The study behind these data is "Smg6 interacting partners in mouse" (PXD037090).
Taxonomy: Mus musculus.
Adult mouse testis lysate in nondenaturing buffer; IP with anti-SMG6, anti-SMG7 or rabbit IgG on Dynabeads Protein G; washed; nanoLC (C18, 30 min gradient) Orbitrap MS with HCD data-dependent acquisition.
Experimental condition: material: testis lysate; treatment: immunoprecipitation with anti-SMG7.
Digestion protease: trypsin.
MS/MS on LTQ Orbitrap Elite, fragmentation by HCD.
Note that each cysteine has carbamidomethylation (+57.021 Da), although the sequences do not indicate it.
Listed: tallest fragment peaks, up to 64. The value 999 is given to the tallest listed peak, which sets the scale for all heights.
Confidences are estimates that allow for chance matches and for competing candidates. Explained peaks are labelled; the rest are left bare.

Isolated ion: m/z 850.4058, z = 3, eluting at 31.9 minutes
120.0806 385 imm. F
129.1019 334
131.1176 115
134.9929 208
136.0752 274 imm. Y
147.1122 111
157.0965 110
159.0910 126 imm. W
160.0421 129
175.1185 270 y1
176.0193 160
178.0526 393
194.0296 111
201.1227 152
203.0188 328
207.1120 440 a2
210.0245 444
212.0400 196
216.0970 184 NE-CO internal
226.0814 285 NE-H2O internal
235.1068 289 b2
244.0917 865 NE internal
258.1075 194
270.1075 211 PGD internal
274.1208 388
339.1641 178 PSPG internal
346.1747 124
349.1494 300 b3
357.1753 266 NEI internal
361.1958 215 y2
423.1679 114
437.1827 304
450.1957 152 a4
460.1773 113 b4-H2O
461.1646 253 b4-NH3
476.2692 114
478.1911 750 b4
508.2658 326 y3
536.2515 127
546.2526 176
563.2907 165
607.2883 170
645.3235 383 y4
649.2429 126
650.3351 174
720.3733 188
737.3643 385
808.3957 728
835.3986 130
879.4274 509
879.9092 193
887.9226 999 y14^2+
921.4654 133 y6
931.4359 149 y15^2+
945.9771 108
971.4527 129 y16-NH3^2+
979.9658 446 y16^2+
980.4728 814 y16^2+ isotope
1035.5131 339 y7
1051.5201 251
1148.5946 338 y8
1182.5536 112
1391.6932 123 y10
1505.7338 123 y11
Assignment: SFNEIPSPGDNGWLNLYHFWR (high, 99%)
Precursor error: +1.2 ppm
Matched intensity: 57%
Bonds covered: 15 of 20
Observed mass: 2548.196 Da
Likely co-fragmented peptide: LCYVALDFEQEMATAASSSSLEK [z=3] - y1 = 147.1122 | b2 = 274.1208 | b3 = 437.1827 | y4 = 476.2692 | b4 = 536.2515 | b5 = 607.2883 | y6 = 650.3351 | b6 = 720.3733 | y7 = 737.3643 | b7 = 835.3986 | y11 = 1051.5201